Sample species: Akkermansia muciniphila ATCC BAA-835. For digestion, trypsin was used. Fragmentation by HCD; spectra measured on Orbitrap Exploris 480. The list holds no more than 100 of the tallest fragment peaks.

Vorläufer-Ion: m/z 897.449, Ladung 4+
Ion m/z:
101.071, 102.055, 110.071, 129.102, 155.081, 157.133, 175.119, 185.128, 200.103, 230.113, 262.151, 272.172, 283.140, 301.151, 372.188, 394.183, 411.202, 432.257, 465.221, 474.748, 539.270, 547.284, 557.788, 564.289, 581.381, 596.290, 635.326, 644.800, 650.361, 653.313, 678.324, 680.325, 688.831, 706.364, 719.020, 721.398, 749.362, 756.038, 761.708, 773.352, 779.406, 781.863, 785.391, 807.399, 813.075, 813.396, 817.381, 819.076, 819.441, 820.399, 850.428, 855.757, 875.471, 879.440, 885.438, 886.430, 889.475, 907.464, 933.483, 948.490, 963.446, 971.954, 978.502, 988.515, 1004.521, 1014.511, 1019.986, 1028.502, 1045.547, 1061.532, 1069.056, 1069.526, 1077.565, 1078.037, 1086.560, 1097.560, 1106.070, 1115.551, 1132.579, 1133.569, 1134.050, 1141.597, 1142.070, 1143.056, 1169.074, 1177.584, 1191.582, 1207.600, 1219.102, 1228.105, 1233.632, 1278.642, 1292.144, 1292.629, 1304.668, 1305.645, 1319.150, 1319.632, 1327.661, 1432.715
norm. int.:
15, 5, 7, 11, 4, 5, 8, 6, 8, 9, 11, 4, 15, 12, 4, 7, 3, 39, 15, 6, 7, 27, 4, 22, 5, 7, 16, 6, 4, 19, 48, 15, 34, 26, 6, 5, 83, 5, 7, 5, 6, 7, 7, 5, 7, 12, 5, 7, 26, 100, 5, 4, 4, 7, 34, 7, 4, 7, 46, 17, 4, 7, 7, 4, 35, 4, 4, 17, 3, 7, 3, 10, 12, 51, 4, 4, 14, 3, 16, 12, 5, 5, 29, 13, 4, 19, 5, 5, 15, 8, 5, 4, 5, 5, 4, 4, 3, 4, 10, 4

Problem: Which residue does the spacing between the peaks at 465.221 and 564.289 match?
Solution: Gap 99.068: valine (V), residue mass 99.068.

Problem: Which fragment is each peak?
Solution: y_1 +R = 175.119; y_2 +S = 262.151; y_4 +GI = 432.257; y_5 +D = 547.284; y_6 +M = 678.324; y_7 +A = 749.362; y_8 +A = 820.399; y_9 +L = 933.483; y_10 +A = 1004.521; y_11 +Q = 1132.579; y_12 +T = 1233.632; y_13 +A = 1304.668; y_14 +Q = 1432.715; y_22^2 = 1106.070; b_4 = 394.183; b_5 +A = 465.221; b_6 +V = 564.289; b_7 +A = 635.326; b_8 +A = 706.364; b_9 +L = 819.441; b_10 +E = 948.490; b_10^2 = 474.748; b_11^2 +E = 539.270; b_12 +N = 1191.582; b_12^2 = 596.290; b_13^2 +N = 653.313; b_14^2 +A = 688.831; b_16^2 +GE = 781.863; b_17^2 +A = 817.381; b_20^2 +ATH = 971.954; b_21^2 +L = 1028.502; b_22^2 +V = 1078.037; b_22^3 = 719.020; b_23^2 +Q = 1142.070; b_23^3 = 761.708; b_24^2 +A = 1177.584; b_24^3 = 785.391; b_25^2 +T = 1228.105; b_25^3 = 819.076; b_26^2 +Q = 1292.144; b_27^2 +A = 1327.661; b_27^3 = 885.438; y_11-NH3 = 1115.551; y_11-H2O^2 = 557.788; y_22-NH3^2 = 1097.560; b_13-NH3^2 = 644.800; b_14-NH3^2 = 680.325; b_16-NH3^2 = 773.352; b_20-NH3^2 = 963.446; b_21-NH3^2 = 1019.986; b_22-NH3^2 = 1069.526; b_24-NH3^2 = 1169.074; b_25-H2O^2 = 1219.102; a_2 = 101.071; int(AL-CO) = 157.133; int(AL) = 185.128; int(QA) = 200.103; int(TQ) = 230.113; int(QAT-H2O) = 283.140; int(QAT) = 301.151; int(ATQA) = 372.188; imm E = 102.055; imm H = 110.071

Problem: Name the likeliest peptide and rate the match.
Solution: AGQHAVAALEENNAGEAATHLVQATQALAAMDGISR (confidence 99%)